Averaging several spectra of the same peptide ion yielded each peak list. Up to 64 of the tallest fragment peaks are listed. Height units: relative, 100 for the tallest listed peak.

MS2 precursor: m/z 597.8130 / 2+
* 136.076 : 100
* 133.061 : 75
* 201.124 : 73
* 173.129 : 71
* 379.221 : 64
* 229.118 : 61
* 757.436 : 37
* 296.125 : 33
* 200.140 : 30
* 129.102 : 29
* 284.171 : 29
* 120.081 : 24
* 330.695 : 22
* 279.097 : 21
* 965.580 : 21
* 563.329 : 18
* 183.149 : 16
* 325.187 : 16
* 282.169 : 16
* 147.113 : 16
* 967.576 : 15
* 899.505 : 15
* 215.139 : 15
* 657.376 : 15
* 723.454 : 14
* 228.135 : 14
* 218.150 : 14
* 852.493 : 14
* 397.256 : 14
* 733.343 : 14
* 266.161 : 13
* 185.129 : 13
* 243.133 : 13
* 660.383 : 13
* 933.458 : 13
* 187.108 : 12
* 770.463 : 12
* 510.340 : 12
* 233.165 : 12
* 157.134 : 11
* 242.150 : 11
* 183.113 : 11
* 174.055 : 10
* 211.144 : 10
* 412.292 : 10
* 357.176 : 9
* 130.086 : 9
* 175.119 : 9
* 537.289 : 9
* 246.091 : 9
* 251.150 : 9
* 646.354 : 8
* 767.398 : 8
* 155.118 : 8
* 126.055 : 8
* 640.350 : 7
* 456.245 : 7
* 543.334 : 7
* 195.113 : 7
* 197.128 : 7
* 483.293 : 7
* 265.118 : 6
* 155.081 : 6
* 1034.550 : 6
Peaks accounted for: y1 +N (133.061); y2 +Y (296.125); b4 (412.292); b5 +M (543.334); b6 +N (657.376); b7 +I (770.463); b8 +E (899.505); y2-NH3 (279.097); b6-NH3 (640.350); int(NIE) (357.176); Imm-Y (136.076)
Candidate: KLAVMNIEYN
Posterior probability: 0.99
Intensity explained: 25%; Backbone bonds with an ion: 6 of 9; Source protein: Uncharacterized protein YmdA (ymdA, P75917); Residues: 94-103; Organism: Escherichia coli; Order taken from the database: K1-V4

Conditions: Species of origin: Escherichia coli. Ion dissociation was performed by HCD.